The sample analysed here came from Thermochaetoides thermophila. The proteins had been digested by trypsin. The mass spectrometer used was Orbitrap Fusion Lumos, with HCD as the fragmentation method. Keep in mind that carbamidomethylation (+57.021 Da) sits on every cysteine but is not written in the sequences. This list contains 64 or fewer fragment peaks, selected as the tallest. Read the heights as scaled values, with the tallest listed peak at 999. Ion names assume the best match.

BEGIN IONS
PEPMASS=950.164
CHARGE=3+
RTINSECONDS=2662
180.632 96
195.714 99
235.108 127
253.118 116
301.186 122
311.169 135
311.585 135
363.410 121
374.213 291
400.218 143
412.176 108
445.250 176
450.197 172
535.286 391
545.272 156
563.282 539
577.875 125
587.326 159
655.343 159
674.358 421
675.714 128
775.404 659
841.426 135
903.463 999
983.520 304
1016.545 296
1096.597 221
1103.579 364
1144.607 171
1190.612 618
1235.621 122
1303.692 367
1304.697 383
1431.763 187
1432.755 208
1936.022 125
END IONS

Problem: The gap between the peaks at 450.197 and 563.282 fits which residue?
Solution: Gap: 113.085 | Match: leucine or isoleucine (L/I) | Residue mass: 113.084

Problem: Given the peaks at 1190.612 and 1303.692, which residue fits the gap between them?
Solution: The spacing comes out at 113.080. That corresponds to leucine or isoleucine (L/I), residue mass 113.084.

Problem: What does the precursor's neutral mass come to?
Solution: Neutral mass = 3 × (m/z − 1.00728) = 2847.470 Da.

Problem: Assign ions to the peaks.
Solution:
m/z 374.213: y3 +QAR
m/z 445.250: y4 +A
m/z 587.326: y6 +AA
m/z 674.358: y7 +S
m/z 775.404: y8 +T
m/z 903.463: y9 +Q
m/z 1016.545: y10 +I
m/z 1190.612: y12 +SS
m/z 1303.692: y13 +I
m/z 1431.763: y14 +Q
m/z 235.108: b2 +YA
m/z 450.197: b5 +ASG
m/z 563.282: b6 +I
m/z 1103.579: b12
m/z 545.272: b6-H2O
m/z 535.286: a6
m/z 400.218: int ATLN
m/z 1304.697: y13 isotope
m/z 1432.755: y14 isotope

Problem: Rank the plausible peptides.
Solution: YAASGIPGTATLNSLQISSIQTSAAAQAR
Confidence: 0.99

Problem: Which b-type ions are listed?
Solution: b2, b5, b6 and b12.

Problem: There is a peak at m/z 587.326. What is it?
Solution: At m/z 587.326: y6, corresponding to the last 6 residues (AAAQAR), charge 1+.